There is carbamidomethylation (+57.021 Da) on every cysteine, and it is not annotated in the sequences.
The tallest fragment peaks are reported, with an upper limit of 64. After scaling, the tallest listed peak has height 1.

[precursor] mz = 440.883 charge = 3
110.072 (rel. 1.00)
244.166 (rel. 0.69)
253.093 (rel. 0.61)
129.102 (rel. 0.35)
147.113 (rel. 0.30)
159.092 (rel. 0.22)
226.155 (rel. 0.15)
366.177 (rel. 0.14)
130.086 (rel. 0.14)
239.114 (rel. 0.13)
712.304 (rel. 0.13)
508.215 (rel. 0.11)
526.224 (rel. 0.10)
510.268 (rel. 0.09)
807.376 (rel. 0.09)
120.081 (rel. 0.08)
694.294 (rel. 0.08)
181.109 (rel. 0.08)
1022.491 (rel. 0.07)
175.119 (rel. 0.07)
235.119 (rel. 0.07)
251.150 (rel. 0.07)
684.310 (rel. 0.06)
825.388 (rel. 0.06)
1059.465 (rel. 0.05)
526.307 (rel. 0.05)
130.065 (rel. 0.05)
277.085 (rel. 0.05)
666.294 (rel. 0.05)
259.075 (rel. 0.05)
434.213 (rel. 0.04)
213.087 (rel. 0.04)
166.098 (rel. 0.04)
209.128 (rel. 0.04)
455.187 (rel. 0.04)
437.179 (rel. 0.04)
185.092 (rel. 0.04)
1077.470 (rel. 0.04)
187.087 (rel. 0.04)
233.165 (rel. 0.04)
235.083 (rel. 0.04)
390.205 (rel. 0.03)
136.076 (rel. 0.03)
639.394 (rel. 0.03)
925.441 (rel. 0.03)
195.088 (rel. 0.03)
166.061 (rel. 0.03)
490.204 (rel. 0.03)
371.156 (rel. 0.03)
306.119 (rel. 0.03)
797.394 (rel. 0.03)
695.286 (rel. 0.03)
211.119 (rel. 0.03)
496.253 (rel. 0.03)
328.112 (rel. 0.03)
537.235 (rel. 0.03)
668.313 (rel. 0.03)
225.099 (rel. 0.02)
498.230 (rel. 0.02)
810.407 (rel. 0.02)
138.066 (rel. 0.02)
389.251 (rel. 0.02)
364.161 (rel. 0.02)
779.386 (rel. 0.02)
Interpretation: HTESAWIHDPK
Conf.: 99%
Formula: C59H85N17O18
Calculated mass: 1319.6258 Da
Intensity explained: 77%
Bond coverage: 7 of 10
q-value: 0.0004
Residues the ladder does not order: H1-T2, E3-S4, H8-D9
Peak assignments:
110.072 (rel. 1.00) [immonium H]
244.166 (rel. 0.69) [y2]
253.093 (rel. 0.61) [int. HD]
129.102 (rel. 0.35) [y1-H2O]
147.113 (rel. 0.30) [y1]
159.092 (rel. 0.22) [immonium W]
226.155 (rel. 0.15) [y2-H2O]
366.177 (rel. 0.14) [int. IHD]
130.086 (rel. 0.14) [y1-NH3]
239.114 (rel. 0.13) [b2]
712.304 (rel. 0.13) [b6]
508.215 (rel. 0.11) [b5-H2O]
526.224 (rel. 0.10) [b5]
510.268 (rel. 0.09) [?]
807.376 (rel. 0.09) [b7-H2O]
120.081 (rel. 0.08) [?]
694.294 (rel. 0.08) [b6-H2O]
181.109 (rel. 0.08) [?]
1022.491 (rel. 0.07) [?]
175.119 (rel. 0.07) [?]
235.119 (rel. 0.07) [?]
251.150 (rel. 0.07) [int. IH]
684.310 (rel. 0.06) [a6]
825.388 (rel. 0.06) [b7]
1059.465 (rel. 0.05) [b9-H2O]
526.307 (rel. 0.05) [?]
130.065 (rel. 0.05) [?]
277.085 (rel. 0.05) [?]
666.294 (rel. 0.05) [?]
259.075 (rel. 0.05) [?]
434.213 (rel. 0.04) [?]
213.087 (rel. 0.04) [int. DP]
166.098 (rel. 0.04) [?]
209.128 (rel. 0.04) [?]
455.187 (rel. 0.04) [b4]
437.179 (rel. 0.04) [b4-H2O]
185.092 (rel. 0.04) [int. DP-CO]
1077.470 (rel. 0.04) [b9]
187.087 (rel. 0.04) [?]
233.165 (rel. 0.04) [?]
235.083 (rel. 0.04) [?]
390.205 (rel. 0.03) [?]
136.076 (rel. 0.03) [?]
639.394 (rel. 0.03) [?]
925.441 (rel. 0.03) [?]
195.088 (rel. 0.03) [?]
166.061 (rel. 0.03) [?]
490.204 (rel. 0.03) [?]
371.156 (rel. 0.03) [?]
306.119 (rel. 0.03) [?]
797.394 (rel. 0.03) [a7]
695.286 (rel. 0.03) [?]
211.119 (rel. 0.03) [a2]
496.253 (rel. 0.03) [y4]
328.112 (rel. 0.03) [?]
537.235 (rel. 0.03) [?]
668.313 (rel. 0.03) [?]
225.099 (rel. 0.02) [int. HD-CO]
498.230 (rel. 0.02) [a5]
810.407 (rel. 0.02) [?]
138.066 (rel. 0.02) [?]
389.251 (rel. 0.02) [?]
364.161 (rel. 0.02) [?]
779.386 (rel. 0.02) [?]

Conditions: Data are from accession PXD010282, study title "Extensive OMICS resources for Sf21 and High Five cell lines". Species in the dataset: Spodoptera frugiperda and Trichoplusia ni. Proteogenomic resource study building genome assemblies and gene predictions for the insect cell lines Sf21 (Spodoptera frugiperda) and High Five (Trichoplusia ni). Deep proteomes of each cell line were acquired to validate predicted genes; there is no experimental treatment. Experimental condition: strain: Sf21; material: cells; extract: tryptic peptides, high pH reversed-phase prefractionated; method: MaxQuant Andromeda peak list, HCD FTMS. Peptides were produced with trypsin as the protease. Peaks come from MaxQuant's processed lists, in which most multiply charged fragments are given as 1+.